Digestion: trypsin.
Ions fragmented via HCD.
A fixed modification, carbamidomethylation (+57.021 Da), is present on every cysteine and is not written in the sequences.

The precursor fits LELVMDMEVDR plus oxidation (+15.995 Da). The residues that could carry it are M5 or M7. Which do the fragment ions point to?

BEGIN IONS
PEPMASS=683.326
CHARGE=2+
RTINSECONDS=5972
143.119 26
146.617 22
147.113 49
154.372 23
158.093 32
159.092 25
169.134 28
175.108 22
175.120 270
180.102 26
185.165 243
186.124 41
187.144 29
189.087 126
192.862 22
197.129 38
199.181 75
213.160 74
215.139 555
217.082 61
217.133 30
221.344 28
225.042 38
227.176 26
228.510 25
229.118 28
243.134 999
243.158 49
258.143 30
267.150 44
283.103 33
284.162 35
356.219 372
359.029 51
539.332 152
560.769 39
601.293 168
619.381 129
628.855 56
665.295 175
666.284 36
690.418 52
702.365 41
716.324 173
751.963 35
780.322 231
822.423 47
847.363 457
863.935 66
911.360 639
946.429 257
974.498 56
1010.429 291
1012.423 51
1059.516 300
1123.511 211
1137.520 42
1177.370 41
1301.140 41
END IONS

For y5 at 665.295 and y6 at 780.322, M7 gives a match and placement on M5 gives none. The site is M7, and the peptide is written LELVMDM(+15.99)EVDR.

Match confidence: 99%
Fragment ions: 158.093 y1-NH3, 175.120 y1, 185.165 internal LV-CO, 213.160 internal LV, 215.139 a2, 229.118 internal EV, 243.134 b2, 356.219 b3, 601.293 y5-CH4SO, 665.295 y5, 716.324 y6-CH4SO, 780.322 y6, 847.363 y7-CH4SO, 911.360 y7, 946.429 y8-CH4SO, 1010.429 y8, 1059.516 y9-CH4SO, 1123.511 y9